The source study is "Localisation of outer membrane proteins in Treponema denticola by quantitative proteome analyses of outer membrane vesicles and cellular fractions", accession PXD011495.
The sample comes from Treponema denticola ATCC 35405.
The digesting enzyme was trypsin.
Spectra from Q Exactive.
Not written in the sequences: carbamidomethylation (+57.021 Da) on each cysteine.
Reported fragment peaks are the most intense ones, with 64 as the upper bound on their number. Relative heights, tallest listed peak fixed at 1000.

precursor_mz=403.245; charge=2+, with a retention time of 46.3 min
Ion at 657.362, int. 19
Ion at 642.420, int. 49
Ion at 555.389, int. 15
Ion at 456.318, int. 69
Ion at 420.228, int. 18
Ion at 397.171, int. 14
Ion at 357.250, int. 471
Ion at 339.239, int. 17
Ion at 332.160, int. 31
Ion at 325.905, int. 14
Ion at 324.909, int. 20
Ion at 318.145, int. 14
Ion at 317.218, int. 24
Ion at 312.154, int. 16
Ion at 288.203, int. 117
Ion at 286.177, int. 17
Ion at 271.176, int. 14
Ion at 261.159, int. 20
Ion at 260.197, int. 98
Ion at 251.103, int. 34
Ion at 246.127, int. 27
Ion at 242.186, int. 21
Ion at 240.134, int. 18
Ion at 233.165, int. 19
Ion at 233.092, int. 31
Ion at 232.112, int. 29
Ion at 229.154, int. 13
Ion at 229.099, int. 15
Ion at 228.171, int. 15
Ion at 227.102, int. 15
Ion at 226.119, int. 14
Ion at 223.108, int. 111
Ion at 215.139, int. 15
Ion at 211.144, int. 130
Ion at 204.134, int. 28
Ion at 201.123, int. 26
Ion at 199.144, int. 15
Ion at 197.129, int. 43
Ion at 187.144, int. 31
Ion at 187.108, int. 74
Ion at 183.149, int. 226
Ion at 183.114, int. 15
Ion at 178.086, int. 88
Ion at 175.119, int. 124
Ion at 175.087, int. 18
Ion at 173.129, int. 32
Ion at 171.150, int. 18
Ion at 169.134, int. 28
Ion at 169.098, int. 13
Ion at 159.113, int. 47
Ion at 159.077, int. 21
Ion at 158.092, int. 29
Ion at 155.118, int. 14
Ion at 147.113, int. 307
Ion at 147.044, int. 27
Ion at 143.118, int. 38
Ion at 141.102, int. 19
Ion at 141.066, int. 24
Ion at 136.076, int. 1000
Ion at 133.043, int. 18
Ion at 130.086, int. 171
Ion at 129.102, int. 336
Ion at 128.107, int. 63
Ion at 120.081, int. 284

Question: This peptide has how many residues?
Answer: 7 residues in total.

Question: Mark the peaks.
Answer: 129.102 y1-H2O, 130.086 y1-NH3, 136.076 Y immonium, 147.113 y1, 159.113 SV-CO internal, 169.098 SV-H2O internal, 169.134 VP-CO internal, 171.150 VV-CO internal, 183.149 PI-CO internal, 187.108 SV internal, 197.129 VP internal, 199.144 VV internal, 211.144 PI internal, 223.108 a2, 233.092 b2-H2O, 242.186 y2-H2O, 251.103 b2, 260.197 y2, 286.177 SVV internal, 332.160 b3-H2O, 339.239 y3-H2O, 357.250 y3, 456.318 y4, 555.389 y5, 642.420 y6

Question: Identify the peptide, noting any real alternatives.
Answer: YSVVPIK, probability 99%

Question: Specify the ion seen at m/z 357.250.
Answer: It is y3 at m/z 357.250: the last 3 residues (PIK), charge 1+.

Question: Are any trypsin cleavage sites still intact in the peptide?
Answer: The peptide contains none.